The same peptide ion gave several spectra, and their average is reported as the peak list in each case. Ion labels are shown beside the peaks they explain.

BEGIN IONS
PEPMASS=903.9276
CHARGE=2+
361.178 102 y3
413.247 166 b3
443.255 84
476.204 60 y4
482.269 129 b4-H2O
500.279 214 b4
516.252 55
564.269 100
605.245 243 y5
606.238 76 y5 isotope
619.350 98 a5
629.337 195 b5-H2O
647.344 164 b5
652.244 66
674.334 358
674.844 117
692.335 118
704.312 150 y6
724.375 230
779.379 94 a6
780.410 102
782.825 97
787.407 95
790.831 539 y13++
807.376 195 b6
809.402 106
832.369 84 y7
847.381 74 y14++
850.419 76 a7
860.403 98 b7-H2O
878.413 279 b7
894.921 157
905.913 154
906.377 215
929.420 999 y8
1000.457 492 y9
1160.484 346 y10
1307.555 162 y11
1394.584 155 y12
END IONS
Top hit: LLWSFC(+57.02)APQVEDGER
Probability: 99%
PTMs: carbamidomethylation on C6
Monoisotopic mass: 1805.8407 Da

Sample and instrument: Sample: Zea mays. Precursors were fragmented using CID.